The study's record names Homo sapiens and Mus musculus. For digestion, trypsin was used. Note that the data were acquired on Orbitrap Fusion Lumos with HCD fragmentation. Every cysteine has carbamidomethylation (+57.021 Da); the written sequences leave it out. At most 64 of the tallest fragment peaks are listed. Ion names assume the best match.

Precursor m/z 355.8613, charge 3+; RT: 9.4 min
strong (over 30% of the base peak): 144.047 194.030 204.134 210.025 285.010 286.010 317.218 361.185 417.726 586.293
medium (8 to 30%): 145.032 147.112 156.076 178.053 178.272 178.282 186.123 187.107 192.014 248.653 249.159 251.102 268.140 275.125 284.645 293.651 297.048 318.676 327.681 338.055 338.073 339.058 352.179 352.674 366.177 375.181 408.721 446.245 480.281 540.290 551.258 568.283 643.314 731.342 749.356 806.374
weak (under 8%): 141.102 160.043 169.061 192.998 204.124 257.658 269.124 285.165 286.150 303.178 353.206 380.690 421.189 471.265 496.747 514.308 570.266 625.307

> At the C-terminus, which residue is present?
Residue: lysine (K).

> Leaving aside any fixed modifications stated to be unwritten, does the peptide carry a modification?
Negative.

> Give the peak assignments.
- y1, 147.112
- y2-H2O, 186.123
- y2-NH3, 187.107
- y2, 204.134
- b2-H2O, 268.140
- b2-NH3, 269.124
- b5-H2O++, 284.645
- b2, 286.150
- b5++, 293.651
- y3, 317.218
- b6-H2O++, 366.177
- b6++, 375.181
- b4, 471.265
- y4, 480.281
- b5-H2O, 568.283
- b5, 586.293
- b6-H2O, 731.342
- b6, 749.356

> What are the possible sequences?
ERKGDYLGK
Assignment confidence: 0.99